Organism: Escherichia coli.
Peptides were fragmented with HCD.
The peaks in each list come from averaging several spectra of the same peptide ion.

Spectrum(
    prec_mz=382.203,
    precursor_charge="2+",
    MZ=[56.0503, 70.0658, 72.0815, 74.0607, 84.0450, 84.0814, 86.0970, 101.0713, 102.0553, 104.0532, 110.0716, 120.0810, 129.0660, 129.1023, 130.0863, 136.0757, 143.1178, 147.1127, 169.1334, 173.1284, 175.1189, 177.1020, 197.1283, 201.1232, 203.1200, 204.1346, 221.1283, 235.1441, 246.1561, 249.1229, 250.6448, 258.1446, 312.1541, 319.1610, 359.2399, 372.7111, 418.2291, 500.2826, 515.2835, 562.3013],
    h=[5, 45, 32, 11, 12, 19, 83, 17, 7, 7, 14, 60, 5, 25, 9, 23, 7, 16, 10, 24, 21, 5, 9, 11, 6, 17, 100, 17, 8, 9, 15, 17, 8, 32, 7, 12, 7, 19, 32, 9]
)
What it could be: {"TFPVN[Deamidated]GK": "secure, 99%"}
Mods: deamidation on N5
Molecular formula: C35H54N8O11
Monoisotopic mass: 762.3912 Da
Intensity explained: 58%
Cleavages seen: 5 of 6
Order not fixed by the main ion series: T1-F2
Assigned peaks: 147.1127 -> y1; 204.1346 -> y2; 319.1610 -> y3; 418.2291 -> y4; 515.2835 -> y5; 258.1446 -> y5²⁺; 249.1229 -> b2; 129.1023 -> y1-H2O; 130.0863 -> y1-NH3; 74.0607 -> a1; 221.1283 -> a2; 169.1334 -> int(PV-CO); 197.1283 -> int(PV); 312.1541 -> int(PVN[Deamidated]); 70.0658 -> imm. P; 72.0815 -> imm. V; 84.0814 -> imm. K-NH3; 120.0810 -> imm. F